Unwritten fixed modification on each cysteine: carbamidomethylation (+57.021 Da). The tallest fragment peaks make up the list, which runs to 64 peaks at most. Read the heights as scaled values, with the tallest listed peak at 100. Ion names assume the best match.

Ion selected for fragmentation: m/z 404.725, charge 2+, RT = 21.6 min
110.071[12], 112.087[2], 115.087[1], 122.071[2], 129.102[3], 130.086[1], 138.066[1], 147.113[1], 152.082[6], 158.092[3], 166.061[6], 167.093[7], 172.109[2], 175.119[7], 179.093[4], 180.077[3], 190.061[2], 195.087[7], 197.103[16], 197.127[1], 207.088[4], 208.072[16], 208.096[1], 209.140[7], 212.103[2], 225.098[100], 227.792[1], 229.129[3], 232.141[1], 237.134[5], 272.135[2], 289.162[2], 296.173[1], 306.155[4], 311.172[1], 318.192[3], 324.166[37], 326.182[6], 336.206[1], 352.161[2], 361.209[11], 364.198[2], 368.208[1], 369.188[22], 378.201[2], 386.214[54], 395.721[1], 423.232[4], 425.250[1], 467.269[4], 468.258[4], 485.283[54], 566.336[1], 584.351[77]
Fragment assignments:
175.119  y1
232.141  y2
289.162  y3
386.214  y4
485.283  y5
584.351  y6
361.209  y7^2+
225.098  b2
324.166  b3
423.232  b4
158.092  y1-NH3
272.135  y3-NH3
369.188  y4-NH3
468.258  y5-NH3
207.088  b2-H2O
306.155  b3-H2O
197.103  a2
296.173  a3
395.721  parent-H2O^2+
197.127  int. VP
209.140  int. HV-CO
212.103  int. PGG
237.134  int. HV
311.172  int. VPGG
110.071  Imm-H
112.087  Imm-R-NH3
Candidates, best first: {"SHVVPGGR": "99%"}
Monoisotopic mass: 807.4351 Da; Backbone bonds with an ion: 7 of 7; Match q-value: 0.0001; Protein: Plakophilin-2 (Pkp2, Q9CQ73); Organism: Mus musculus; Measured neutral mass: 807.435 Da; Residues the ladder does not order: none

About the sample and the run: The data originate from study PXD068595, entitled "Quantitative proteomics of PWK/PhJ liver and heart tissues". The sample originates from Mus musculus. Enzymatic digestion was performed using trypsin. Instrument = Orbitrap Exploris 480; fragmentation = HCD.